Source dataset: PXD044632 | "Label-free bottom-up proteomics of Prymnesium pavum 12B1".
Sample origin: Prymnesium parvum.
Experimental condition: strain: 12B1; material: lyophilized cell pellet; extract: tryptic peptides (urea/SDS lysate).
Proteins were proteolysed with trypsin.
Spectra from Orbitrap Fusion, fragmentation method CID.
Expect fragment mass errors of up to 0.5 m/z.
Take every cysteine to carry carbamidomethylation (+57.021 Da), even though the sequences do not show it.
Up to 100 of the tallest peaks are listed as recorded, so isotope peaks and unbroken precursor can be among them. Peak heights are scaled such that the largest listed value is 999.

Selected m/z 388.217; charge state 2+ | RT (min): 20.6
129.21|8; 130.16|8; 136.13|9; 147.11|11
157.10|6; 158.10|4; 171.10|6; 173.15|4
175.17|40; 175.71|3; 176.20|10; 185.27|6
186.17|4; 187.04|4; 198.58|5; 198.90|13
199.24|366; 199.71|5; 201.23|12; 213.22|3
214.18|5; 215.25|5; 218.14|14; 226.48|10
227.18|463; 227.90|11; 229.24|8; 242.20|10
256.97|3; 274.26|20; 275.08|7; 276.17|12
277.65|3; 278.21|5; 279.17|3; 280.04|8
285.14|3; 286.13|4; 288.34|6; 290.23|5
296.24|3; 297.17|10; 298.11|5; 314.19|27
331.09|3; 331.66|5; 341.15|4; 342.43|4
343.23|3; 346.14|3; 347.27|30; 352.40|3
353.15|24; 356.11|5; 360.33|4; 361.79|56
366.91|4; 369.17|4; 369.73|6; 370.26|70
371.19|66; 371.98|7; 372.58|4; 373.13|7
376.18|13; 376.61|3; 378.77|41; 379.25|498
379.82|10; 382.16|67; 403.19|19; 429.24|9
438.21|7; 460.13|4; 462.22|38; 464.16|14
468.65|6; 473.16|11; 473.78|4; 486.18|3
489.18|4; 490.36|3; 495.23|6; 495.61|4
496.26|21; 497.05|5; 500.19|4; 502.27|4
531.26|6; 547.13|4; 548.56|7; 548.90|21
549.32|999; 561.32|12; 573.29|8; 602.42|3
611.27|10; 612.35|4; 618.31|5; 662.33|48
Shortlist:
#1 ILSDATR: 0.99
Modifications: none
Chemical formula: C32H58N10O12
Matched intensity: 73%
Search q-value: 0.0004
Source protein: DUF2854 domain-containing protein (AB1Y20_015473, A0AB34K0B4)
Protein's organism: Prymnesium parvum
Annotated peaks: y1 = 175.17 | a2 = 199.24 | b2 = 227.18 | b3 = 314.19 | y3 = 347.27 | precursor-18^2 = 379.25 | y4 = 462.22 | y5 = 549.32 | y6 = 662.33